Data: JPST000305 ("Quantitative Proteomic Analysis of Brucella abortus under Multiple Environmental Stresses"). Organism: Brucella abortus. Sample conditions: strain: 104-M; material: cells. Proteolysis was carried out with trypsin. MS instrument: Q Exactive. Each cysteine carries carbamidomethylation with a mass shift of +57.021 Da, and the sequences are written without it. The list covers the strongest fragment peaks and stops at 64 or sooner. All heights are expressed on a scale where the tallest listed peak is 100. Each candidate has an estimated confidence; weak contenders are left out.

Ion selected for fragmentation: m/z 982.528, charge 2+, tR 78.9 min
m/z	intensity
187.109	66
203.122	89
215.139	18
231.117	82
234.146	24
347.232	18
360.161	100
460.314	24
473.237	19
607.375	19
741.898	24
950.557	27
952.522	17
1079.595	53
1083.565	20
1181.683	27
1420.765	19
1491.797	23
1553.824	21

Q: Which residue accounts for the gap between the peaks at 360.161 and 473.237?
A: The gap comes to 113.076. The residue that fits is leucine or isoleucine (L/I), residue mass 113.084.

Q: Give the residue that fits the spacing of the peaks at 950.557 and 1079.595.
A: The residue matching the gap of 129.038 is glutamate (E), residue mass 129.043.

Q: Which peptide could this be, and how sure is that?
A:
- MVELANNIETLEFIISK - 99%

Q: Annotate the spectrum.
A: 234.15 = y2 | 347.23 = y3 | 460.31 = y4 | 607.38 = y5 | 950.56 = y8 | 1079.60 = y9 | 1420.77 = y12 | 1491.80 = y13 | 231.12 = b2 | 360.16 = b3 | 473.24 = b4 | 203.12 = a2 | 215.14 = internal TL

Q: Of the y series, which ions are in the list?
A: y2, y3, y4, y5, y8, y9, y12 and y13.